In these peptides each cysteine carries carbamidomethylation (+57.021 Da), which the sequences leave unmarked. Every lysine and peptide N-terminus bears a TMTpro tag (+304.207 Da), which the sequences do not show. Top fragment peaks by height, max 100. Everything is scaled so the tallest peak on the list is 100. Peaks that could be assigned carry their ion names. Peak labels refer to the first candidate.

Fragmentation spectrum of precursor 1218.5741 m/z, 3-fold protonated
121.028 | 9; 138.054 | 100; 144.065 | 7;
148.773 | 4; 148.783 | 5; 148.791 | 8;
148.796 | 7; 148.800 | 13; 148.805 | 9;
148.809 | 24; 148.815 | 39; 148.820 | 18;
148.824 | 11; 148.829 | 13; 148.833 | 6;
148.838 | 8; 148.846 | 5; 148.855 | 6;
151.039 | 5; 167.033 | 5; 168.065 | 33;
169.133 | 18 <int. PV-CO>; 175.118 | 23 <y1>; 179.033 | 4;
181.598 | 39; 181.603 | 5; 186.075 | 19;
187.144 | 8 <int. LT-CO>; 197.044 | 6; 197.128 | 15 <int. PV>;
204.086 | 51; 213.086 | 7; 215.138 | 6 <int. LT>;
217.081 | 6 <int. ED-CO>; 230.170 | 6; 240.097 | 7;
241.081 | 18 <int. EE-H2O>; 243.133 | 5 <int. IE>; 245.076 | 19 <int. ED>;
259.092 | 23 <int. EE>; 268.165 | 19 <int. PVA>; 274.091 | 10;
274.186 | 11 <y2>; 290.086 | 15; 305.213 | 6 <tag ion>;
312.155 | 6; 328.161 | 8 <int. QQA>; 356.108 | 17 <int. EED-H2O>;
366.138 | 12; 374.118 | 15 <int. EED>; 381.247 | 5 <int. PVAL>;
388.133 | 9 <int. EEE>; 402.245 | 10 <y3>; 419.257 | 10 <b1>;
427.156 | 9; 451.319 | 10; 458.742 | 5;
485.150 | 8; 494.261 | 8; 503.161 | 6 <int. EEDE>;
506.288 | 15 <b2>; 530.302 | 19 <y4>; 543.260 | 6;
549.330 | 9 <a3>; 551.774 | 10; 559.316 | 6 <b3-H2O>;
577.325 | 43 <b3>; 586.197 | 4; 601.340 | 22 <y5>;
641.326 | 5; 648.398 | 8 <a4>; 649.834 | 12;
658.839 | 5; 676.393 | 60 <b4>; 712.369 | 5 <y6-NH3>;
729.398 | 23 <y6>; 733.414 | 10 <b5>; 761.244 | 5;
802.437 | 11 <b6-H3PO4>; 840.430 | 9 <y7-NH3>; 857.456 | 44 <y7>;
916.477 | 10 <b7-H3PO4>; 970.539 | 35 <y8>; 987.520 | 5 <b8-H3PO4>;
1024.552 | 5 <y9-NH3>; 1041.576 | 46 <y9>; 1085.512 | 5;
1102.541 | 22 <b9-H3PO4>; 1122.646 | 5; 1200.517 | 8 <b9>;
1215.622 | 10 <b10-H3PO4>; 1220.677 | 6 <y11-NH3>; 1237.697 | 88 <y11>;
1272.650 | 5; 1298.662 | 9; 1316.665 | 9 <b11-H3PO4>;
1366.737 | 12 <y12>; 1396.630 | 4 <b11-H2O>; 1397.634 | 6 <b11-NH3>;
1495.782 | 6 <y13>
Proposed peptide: NSAVGS(+79.97)NADLTIEEDEEEEPVALQQAQQVR
Chance of being right: 0.99
Alternatives: n/a
Modifications: phosphorylation on S6
Formula: C142[13C]7H243N40[15N]2O62P
Intensity explained: 56%
Bond coverage: 18 of 29
Protein: Caveolae-associated protein 2 (Cavin2, Q63918)
Location: 358-387
Organism: Mus musculus
Order taken from the database: S6-D9, L10-E17, P20-V21

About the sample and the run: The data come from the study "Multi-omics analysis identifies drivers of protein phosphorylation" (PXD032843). Species: Mus musculus. Sample conditions: strain: Collaborative Cross strains (mixed in multiplex); material: heart; treatment: fasted 6 hours; extract: Fe-NTA phosphopeptide enrichment; multiplexed samples: male and female mice of 58 Collaborative Cross strains plus pooled reference. Digestion enzyme: trypsin. These are HCD spectra.